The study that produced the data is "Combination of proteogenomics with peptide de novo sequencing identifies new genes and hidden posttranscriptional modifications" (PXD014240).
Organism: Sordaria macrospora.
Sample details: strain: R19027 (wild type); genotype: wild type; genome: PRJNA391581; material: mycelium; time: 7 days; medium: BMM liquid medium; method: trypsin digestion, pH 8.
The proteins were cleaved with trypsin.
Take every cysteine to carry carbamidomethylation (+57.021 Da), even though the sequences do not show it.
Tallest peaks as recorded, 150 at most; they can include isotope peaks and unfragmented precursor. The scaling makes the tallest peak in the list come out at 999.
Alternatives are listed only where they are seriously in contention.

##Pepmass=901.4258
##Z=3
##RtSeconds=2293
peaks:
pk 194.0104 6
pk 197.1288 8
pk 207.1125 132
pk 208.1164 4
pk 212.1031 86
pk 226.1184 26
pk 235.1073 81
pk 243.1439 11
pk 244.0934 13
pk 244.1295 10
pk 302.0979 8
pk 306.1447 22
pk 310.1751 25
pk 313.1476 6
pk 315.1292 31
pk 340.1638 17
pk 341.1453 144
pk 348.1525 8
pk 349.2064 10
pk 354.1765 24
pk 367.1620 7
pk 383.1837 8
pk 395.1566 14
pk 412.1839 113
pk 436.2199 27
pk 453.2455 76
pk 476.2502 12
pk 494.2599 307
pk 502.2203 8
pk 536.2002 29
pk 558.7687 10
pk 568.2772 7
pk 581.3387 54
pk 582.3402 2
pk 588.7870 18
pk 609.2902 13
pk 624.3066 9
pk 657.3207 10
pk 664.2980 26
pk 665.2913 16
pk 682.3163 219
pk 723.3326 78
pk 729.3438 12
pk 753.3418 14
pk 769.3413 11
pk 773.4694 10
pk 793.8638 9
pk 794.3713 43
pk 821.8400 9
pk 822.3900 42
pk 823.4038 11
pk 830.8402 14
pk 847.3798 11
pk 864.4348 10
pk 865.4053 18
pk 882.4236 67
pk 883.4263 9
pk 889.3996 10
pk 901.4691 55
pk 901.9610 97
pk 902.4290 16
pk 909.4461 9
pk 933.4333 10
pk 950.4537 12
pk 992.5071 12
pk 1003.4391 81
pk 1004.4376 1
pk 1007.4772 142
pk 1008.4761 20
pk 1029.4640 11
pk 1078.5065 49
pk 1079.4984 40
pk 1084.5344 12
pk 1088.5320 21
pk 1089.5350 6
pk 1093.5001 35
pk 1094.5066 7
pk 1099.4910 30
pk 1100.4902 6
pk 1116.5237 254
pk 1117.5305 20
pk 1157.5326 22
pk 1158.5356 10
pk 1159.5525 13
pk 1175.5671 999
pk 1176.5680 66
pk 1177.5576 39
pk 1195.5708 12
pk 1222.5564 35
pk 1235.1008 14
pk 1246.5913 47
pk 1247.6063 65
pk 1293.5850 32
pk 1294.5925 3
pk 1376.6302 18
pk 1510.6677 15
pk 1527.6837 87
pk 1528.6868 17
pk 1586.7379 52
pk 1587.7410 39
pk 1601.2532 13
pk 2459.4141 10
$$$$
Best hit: AYADDKPGANLPNEAPAGQVNDPSYK (prob. 99%)
Formula: C117H176N32O42 | Calculated monoisotopic mass: 2701.2620 Da | Matched intensity: 73% | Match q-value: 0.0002 | From protein: Histone chaperone domain-containing protein (SMACR_04537, A0A8S8ZJ92) | Residues: 7-32 | Organism: Sordaria macrospora | Precursor neutral mass: 2701.256 Da | Cleavage: one end was not made by the enzyme
Ion assignments: 207.1125 [a2+]; 208.1164 [a2+ isotope]; 212.1031 [PN internal]; 226.1184 [PGA internal]; 235.1073 [b2+]; 244.0934 [NE internal]; 244.1295 [DK internal]; 302.0979 [ADD internal]; 306.1447 [b3+]; 310.1751 [y2+]; 315.1292 [NEA internal]; 341.1453 [PNE internal]; 348.1525 [PSY internal]; 354.1765 [PAGQ internal]; 412.1839 [PNEA internal]; 453.2455 [PGANL internal]; 476.2502 [y4-H2O+]; 494.2599 [y4+]; 502.2203 [b10++]; 536.2002 [b5+]; 558.7687 [b11++]; 609.2902 [y5+]; 664.2980 [b6+]; 723.3326 [y6+]; 793.8638 [y15++]; 822.3900 [y7+]; 889.3996 [b9+]; 933.4333 [y8-NH3+]; 950.4537 [y8+]; 1003.4391 [b10+]; 1004.4376 [b10+ isotope]; 1007.4772 [y9+]; 1008.4761 [y9+ isotope]; 1078.5065 [y10+]; 1088.5320 [a11+]; 1089.5350 [a11+ isotope]; 1099.4910 [b11-NH3+]; 1100.4902 [b11-NH3+ isotope]; 1116.5237 [b11+]; 1117.5305 [b11+ isotope]; 1157.5326 [y11-H2O+]; 1158.5356 [y11-H2O+ isotope]; 1175.5671 [y11+]; 1176.5680 [y11+ isotope]; 1195.5708 [b12-H2O+]; 1246.5913 [y12+]; 1510.6677 [b15-NH3+]; 1527.6837 [b15+]; 1528.6868 [b15+ isotope]; 1586.7379 [y15+]; 1587.7410 [y15+ isotope]